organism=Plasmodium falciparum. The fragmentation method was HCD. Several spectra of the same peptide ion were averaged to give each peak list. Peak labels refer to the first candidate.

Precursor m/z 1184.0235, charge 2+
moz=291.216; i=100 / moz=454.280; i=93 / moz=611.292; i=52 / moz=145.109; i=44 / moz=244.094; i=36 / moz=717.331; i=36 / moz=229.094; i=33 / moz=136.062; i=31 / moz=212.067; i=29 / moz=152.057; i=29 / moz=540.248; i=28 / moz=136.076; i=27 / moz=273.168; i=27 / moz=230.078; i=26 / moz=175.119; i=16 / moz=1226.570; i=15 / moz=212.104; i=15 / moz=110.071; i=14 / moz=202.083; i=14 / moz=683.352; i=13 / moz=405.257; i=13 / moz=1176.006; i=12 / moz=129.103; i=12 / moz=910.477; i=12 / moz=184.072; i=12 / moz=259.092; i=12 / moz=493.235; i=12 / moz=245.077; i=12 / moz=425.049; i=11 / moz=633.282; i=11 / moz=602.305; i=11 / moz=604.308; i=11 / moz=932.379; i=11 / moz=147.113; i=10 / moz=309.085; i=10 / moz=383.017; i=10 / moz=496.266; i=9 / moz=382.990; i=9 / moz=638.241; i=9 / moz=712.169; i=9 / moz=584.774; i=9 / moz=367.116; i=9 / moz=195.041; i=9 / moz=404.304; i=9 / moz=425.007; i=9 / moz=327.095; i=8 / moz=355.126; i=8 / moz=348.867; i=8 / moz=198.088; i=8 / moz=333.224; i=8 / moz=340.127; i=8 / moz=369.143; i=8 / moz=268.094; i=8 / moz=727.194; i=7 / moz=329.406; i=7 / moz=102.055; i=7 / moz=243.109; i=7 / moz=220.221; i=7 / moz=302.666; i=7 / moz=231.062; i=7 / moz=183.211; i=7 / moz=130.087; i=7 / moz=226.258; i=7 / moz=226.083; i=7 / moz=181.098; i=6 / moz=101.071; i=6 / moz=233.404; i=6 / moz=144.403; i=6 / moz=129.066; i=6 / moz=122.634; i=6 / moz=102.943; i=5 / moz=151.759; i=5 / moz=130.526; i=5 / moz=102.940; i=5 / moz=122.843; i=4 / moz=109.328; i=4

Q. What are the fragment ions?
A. immonium Q = 101.07, immonium Y = 136.08, cleaved tag = 145.11, b1 = 273.17, y1 = 291.22, y2 = 454.28, b4 = 602.31, y4 = 683.35, b5 = 717.33, y6 = 910.48, y9 = 1226.57

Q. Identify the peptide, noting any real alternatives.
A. (+144.10)-QNTNDC(+57.02)TYSNDNINDYK(+144.10)
Certainty: 0.99

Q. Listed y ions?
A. y1, y2, y4, y6 and y9.

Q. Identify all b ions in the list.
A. b1, b4 and b5.

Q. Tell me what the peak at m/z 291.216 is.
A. The peak at m/z 291.216 is assigned to y1, which represents the last residue (K), charge 1+.